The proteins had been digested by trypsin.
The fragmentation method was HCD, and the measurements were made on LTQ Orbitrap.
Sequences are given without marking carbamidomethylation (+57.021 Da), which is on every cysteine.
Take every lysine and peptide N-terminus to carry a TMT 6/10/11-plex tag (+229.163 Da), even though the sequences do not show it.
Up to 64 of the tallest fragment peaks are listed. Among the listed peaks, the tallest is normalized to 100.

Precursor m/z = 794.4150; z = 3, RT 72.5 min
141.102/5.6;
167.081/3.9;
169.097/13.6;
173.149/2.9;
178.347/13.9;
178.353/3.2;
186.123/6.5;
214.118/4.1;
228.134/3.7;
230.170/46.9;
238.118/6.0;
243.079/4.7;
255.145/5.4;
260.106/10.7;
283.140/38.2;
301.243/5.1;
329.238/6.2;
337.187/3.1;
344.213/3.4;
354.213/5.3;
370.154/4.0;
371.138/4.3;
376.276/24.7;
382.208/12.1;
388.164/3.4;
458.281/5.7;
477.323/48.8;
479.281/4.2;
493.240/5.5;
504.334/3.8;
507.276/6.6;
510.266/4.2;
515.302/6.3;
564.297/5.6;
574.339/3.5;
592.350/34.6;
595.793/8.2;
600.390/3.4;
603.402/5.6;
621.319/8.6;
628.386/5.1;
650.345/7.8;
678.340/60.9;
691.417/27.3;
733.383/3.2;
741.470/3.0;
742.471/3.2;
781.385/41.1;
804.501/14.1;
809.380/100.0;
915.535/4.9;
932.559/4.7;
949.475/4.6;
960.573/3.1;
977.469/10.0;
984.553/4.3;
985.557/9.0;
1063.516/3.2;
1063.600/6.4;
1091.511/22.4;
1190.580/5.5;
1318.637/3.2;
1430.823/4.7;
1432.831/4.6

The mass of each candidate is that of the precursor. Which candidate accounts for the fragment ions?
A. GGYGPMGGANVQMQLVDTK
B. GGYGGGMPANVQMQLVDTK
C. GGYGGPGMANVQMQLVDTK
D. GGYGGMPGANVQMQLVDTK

B

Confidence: confident
What each peak is: 141.102 [internal PA-28]; 169.097 [internal PA]; 186.123 [internal NV-28]; 214.118 [internal NV]; 228.134 [internal VQ]; 230.170 [cleaved tag]; 260.106 [internal QM]; 283.140 [internal PAN]; 344.213 [b2]; 376.276 [y1]; 382.208 [internal PANV]; 388.164 [internal QMQ]; 477.323 [y2]; 479.281 [a3]; 507.276 [b3]; 510.266 [internal PANVQ]; 564.297 [b4]; 574.339 [y3-18]; 592.350 [y3]; 621.319 [b5]; 650.345 [a6]; 678.340 [b6]; 691.417 [y4]; 781.385 [a7]; 804.501 [y5]; 809.380 [b7]; 915.535 [y6-17]; 932.559 [y6]; 949.475 [a9]; 977.469 [b9]; 1063.516 [a10]; 1063.600 [y7]; 1091.511 [b10]; 1190.580 [b11]; 1318.637 [b12]
Probable second peptide in the scan: VEGILQDVQK (2+), giving 458.281 [b2]; 504.334 [y2]; 515.302 [b3]; 603.402 [y3]; 628.386 [b4]; 741.470 [b5]; 984.553 [b7]